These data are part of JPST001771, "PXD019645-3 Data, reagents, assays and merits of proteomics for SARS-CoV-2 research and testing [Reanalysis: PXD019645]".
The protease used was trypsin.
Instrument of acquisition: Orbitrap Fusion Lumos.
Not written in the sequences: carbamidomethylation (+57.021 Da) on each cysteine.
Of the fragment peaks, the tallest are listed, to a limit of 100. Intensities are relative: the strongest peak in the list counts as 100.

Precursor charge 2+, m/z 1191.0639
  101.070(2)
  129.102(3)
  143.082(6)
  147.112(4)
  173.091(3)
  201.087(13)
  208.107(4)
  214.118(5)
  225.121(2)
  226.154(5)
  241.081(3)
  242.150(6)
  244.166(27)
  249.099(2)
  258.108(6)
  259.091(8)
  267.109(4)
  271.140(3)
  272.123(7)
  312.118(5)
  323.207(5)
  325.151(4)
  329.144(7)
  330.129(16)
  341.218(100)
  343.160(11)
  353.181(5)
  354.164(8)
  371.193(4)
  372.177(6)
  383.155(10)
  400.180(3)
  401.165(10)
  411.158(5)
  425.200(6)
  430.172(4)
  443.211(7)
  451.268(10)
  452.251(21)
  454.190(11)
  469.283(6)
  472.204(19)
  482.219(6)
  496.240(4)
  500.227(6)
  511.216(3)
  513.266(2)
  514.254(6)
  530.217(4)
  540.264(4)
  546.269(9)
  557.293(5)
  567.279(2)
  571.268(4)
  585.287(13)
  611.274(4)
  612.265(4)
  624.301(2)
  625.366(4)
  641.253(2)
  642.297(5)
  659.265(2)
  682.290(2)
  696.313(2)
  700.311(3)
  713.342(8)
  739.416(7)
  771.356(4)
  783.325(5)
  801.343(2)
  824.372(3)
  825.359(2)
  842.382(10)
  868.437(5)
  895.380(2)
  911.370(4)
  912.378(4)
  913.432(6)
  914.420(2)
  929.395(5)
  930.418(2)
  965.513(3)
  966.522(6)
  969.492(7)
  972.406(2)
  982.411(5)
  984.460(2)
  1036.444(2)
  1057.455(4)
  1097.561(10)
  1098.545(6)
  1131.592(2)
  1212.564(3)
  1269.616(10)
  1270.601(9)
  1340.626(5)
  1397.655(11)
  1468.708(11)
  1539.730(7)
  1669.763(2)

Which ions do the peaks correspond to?
y1 147.11, y2 244.17, y3 341.22, y4 469.28, y6 625.37, y7 739.42, y8 868.44, y9 969.49, y11 1097.56, y12 1212.56, y13 1269.62, y14 1340.63, y15 1397.66, y16 1468.71, y17 1539.73, b2 143.08, b3 214.12, b4 343.16, b5 472.20, b6 585.29, b7 713.34, b8 842.38, b9 913.43, b10 984.46, y1-H2O 129.10, y2-H2O 226.15, y3-H2O 323.21, y4-H2O 451.27, y4-NH3 452.25, b4-H2O 325.15, b5-H2O 454.19, b6-H2O 567.28, b7-NH3 696.31, b8-H2O 824.37, b8-NH3 825.36, a6 557.29, internal AT 173.09, internal AE 201.09, internal EE-H2O 241.08, internal LQ 242.15, internal QE 258.11, internal EE 259.09, internal NGV 271.14, internal AAE 272.12, internal AEE-H2O 312.12, internal QEA 329.14, internal AEE 330.13, internal ELQ-H2O 353.18, internal EEL-H2O 354.16, internal ELQ 371.19, internal EEL 372.18, internal QEAA 400.18, internal AAEE 401.17, internal AEEL 443.21, imm Q 101.07

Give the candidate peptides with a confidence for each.
AAAEELQEAAGAGDGATENGVQPPK [99%]